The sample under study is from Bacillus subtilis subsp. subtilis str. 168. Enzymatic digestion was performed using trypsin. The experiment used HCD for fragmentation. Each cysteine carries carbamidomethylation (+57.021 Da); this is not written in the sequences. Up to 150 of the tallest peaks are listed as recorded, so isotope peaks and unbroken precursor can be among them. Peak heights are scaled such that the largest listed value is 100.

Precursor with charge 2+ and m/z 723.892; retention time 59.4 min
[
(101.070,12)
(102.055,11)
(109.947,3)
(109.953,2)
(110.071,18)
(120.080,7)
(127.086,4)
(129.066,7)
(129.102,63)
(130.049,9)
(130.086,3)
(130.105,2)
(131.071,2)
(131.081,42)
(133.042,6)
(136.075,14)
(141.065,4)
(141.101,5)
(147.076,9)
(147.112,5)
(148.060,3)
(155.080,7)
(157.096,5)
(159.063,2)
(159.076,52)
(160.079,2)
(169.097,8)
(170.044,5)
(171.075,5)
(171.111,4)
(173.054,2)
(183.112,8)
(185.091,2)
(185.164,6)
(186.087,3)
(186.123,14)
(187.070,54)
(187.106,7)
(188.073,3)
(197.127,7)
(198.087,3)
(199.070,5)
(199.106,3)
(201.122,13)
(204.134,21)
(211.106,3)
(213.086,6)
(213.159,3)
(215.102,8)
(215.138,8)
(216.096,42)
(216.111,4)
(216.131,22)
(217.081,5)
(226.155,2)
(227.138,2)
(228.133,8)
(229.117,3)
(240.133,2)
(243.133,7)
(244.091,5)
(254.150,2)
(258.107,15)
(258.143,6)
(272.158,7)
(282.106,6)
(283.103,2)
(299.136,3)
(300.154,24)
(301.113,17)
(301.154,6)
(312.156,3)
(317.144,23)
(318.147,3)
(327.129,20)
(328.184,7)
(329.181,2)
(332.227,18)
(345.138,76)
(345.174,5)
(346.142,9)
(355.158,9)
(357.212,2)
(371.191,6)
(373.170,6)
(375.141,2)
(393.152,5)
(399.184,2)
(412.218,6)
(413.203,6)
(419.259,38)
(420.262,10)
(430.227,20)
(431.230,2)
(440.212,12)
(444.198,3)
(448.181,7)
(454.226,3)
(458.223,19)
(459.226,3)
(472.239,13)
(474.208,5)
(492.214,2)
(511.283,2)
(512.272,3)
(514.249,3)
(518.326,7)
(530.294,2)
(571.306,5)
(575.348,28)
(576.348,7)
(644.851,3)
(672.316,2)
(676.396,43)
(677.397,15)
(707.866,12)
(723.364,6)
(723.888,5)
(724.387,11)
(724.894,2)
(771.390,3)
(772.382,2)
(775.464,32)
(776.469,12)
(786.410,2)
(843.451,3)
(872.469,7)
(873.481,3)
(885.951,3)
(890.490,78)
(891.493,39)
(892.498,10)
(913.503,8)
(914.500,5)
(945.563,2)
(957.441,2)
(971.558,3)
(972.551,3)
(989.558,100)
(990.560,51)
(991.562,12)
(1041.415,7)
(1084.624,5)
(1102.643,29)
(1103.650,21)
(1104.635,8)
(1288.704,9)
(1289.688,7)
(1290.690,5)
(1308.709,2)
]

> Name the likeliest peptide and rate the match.
1. SAGEIVDVTGVSKGK | firm

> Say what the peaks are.
147.112: y1 +K, 204.134: y2 +G, 332.227: y3 +K, 419.259: y4 +S, 518.326: y5 +V, 575.348: y6 +G, 676.396: y7 +T, 775.464: y8 +V, 890.490: y9 +D, 989.558: y10 +V, 1102.643: y11 +I, 1288.704: y13 +GE, 644.851: y13^2, 159.076: b2 +SA, 216.096: b3 +G, 345.138: b4 +E, 458.223: b5 +I, 672.316: b7 +VD, 771.390: b8 +V, 129.102: y1-18, 130.086: y1-17, 186.123: y2-18, 187.106: y2-17, 1084.624: y11-18, 141.065: b2-18, 198.087: b3-18, 327.129: b4-18, 440.212: b5-18, 131.081: a2, 317.144: a4, 430.227: a5, 723.888: parent^2, 101.070: AG-28 internal, 129.066: AG internal, 157.096: GV internal, 183.112: VT-18 internal, 185.164: IV-28 internal, 187.070: GE internal, 201.122: VT internal, 213.159: IV internal, 215.102: VD internal, 215.138: EI-28 internal, 240.133: VTG-18 internal, 243.133: EI internal, 258.107: AGE internal, 258.143: VTG internal, 300.154: GEI internal, 328.184: IVD internal, 345.174: TGVS internal, 357.212: VTGV internal, 371.191: AGEI internal, 373.170: DVTG internal, 102.055: immonium E, 130.105: y1-18 M+1, 160.079: b2 M+1, 188.073: GE internal M+1, 301.154: GEI internal M+1, 318.147: a4 M+1, 346.142: b4 M+1, 420.262: y4 M+1, 431.230: a5 M+1, 459.226: b5 M+1, 576.348: y6 M+1, 677.397: y7 M+1, 776.469: y8 M+1, 891.493: y9 M+1, 892.498: y9 M+2, 990.560: y10 M+1, 991.562: y10 M+2, 1103.650: y11 M+1

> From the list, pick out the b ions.
b2, b3, b4, b5, b7 and b8.